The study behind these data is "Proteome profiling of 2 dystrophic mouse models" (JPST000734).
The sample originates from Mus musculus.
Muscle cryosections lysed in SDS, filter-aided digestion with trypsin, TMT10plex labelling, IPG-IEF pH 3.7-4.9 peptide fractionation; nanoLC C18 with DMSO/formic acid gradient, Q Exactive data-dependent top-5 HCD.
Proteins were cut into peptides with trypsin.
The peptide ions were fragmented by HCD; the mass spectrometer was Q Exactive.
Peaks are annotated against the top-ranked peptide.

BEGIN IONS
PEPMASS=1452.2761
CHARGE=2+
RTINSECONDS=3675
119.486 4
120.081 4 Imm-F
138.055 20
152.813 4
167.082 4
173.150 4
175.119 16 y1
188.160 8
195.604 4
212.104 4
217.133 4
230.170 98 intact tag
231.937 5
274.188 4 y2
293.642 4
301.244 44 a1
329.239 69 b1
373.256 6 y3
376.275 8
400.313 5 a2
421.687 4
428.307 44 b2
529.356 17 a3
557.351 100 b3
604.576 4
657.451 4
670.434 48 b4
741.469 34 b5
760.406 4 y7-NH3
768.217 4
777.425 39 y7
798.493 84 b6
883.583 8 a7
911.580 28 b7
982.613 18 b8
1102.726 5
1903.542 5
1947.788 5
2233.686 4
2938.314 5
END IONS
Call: [TMT6plex]-VVELAGLAPGPFC[Carbamidomethyl]GMVLADFGAEVVR
Estimated probability: 0.90
Calculated mass: 2902.5288 Da
Mass error: +3.0 ppm
Explained intensity: 86%
Bonds covered: 12 of 25